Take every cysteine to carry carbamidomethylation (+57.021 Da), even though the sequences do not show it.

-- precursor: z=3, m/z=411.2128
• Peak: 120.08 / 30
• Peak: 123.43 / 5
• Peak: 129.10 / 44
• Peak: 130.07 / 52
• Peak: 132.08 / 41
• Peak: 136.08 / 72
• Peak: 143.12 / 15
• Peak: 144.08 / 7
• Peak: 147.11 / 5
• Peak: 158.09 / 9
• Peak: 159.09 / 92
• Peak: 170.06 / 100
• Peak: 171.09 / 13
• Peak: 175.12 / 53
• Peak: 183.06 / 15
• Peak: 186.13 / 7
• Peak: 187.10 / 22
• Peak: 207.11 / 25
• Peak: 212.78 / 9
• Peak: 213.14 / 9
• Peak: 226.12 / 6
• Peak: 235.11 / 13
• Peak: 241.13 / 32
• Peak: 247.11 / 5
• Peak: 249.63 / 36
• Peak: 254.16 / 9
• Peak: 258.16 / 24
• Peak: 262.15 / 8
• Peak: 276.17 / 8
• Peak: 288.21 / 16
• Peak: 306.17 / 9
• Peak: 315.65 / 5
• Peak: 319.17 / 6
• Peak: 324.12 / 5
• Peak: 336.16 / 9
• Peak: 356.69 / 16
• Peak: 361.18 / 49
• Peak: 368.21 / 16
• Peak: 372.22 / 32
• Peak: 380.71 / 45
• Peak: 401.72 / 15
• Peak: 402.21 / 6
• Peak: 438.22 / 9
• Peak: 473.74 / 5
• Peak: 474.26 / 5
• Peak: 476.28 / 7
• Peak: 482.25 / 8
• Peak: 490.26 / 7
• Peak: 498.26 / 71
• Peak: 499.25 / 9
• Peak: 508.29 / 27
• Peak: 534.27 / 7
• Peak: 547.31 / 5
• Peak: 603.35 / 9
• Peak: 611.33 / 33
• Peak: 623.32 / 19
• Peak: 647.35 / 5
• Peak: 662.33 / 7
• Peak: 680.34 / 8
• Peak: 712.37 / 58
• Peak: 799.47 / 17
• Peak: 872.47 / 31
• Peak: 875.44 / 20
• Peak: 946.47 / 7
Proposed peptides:
  WVAYTLHGER [0.99]
Modifications: none | Monoisotopic mass: 1230.6146 Da | Error: +1.6 ppm | Bonds covered: 7 of 9 | Protein: Uncharacterized protein (BruAb2_0601, Q578C1)
Assigned peaks:
• Peak: 120.08 / 30 (unknown)
• Peak: 123.43 / 5 (unknown)
• Peak: 129.10 / 44 (unknown)
• Peak: 130.07 / 52 (unknown)
• Peak: 132.08 / 41 (unknown)
• Peak: 136.08 / 72 (imm. Y)
• Peak: 143.12 / 15 (unknown)
• Peak: 144.08 / 7 (unknown)
• Peak: 147.11 / 5 (unknown)
• Peak: 158.09 / 9 (y1-17)
• Peak: 159.09 / 92 (imm. W)
• Peak: 170.06 / 100 (unknown)
• Peak: 171.09 / 13 (unknown)
• Peak: 175.12 / 53 (y1)
• Peak: 183.06 / 15 (unknown)
• Peak: 186.13 / 7 (unknown)
• Peak: 187.10 / 22 (unknown)
• Peak: 207.11 / 25 (unknown)
• Peak: 212.78 / 9 (unknown)
• Peak: 213.14 / 9 (unknown)
• Peak: 226.12 / 6 (unknown)
• Peak: 235.11 / 13 (unknown)
• Peak: 241.13 / 32 (unknown)
• Peak: 247.11 / 5 (unknown)
• Peak: 249.63 / 36 (y4(2+))
• Peak: 254.16 / 9 (unknown)
• Peak: 258.16 / 24 (a2)
• Peak: 262.15 / 8 (unknown)
• Peak: 276.17 / 8 (unknown)
• Peak: 288.21 / 16 (unknown)
• Peak: 306.17 / 9 (y5(2+))
• Peak: 315.65 / 5 (unknown)
• Peak: 319.17 / 6 (unknown)
• Peak: 324.12 / 5 (unknown)
• Peak: 336.16 / 9 (unknown)
• Peak: 356.69 / 16 (y6(2+))
• Peak: 361.18 / 49 (y3)
• Peak: 368.21 / 16 (unknown)
• Peak: 372.22 / 32 (unknown)
• Peak: 380.71 / 45 (unknown)
• Peak: 401.72 / 15 (unknown)
• Peak: 402.21 / 6 (unknown)
• Peak: 438.22 / 9 (y7(2+))
• Peak: 473.74 / 5 (y8(2+))
• Peak: 474.26 / 5 (unknown)
• Peak: 476.28 / 7 (unknown)
• Peak: 482.25 / 8 (unknown)
• Peak: 490.26 / 7 (unknown)
• Peak: 498.26 / 71 (unknown)
• Peak: 499.25 / 9 (unknown)
• Peak: 508.29 / 27 (unknown)
• Peak: 534.27 / 7 (unknown)
• Peak: 547.31 / 5 (unknown)
• Peak: 603.35 / 9 (unknown)
• Peak: 611.33 / 33 (y5)
• Peak: 623.32 / 19 (unknown)
• Peak: 647.35 / 5 (unknown)
• Peak: 662.33 / 7 (unknown)
• Peak: 680.34 / 8 (unknown)
• Peak: 712.37 / 58 (y6)
• Peak: 799.47 / 17 (unknown)
• Peak: 872.47 / 31 (unknown)
• Peak: 875.44 / 20 (y7)
• Peak: 946.47 / 7 (y8)

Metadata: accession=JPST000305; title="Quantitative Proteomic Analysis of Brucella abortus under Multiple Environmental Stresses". The sample was sourced from Brucella abortus. The sample: strain: 104-M; material: cells. Digest: trypsin. The measurements were made on Q Exactive.